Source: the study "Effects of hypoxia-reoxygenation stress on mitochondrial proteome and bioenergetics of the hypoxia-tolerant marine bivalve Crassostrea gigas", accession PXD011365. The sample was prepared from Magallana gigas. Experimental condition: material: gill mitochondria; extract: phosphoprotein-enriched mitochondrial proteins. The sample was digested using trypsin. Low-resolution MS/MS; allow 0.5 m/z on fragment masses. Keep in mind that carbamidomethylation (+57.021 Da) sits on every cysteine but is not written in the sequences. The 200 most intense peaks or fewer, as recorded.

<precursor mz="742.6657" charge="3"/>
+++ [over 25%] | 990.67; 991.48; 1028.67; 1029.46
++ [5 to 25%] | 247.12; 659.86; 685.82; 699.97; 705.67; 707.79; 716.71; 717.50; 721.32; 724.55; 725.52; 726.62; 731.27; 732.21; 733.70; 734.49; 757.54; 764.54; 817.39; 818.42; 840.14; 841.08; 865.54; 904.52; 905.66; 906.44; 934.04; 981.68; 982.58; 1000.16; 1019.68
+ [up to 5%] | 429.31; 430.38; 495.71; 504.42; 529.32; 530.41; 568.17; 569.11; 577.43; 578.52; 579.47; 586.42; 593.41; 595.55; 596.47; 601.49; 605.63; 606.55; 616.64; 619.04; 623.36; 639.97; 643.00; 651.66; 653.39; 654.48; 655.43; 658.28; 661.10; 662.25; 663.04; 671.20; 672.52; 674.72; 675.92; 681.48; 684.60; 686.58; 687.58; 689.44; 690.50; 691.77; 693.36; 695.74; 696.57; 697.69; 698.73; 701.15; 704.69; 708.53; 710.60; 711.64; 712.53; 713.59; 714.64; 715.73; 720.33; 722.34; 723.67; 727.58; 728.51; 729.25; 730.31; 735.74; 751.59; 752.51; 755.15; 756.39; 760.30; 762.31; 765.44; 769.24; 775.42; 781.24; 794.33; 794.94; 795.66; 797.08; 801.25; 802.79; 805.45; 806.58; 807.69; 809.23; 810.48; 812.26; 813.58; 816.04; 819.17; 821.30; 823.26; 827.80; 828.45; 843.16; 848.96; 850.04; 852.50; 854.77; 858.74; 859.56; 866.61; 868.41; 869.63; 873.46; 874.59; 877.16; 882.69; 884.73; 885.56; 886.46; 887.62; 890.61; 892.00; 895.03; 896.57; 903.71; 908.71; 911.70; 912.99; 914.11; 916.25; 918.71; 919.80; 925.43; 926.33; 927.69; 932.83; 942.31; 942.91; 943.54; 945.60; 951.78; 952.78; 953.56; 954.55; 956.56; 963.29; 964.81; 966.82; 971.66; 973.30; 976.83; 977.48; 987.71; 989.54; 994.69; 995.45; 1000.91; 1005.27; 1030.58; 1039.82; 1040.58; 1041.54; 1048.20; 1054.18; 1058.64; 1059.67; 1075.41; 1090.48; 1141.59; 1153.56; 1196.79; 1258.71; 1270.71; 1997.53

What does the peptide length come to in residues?
It contains 20 residues.

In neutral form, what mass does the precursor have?
The neutral mass is 2224.975 Da, from (m/z − 1.00728) × 3.

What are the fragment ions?
247.12 -> y2 +PM | 725.52 -> y6 | 840.14 -> y7 +D | 699.97 -> y12²⁺ | 1028.67 -> y18²⁺ | 828.45 -> b8 | 990.67 -> b18²⁺ | 981.68 -> b18-H2O²⁺ | 726.62 -> y6 isotope | 841.08 -> y7 isotope

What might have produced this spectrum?
GIGDDQLEGEEDKDDHLLPM - very strong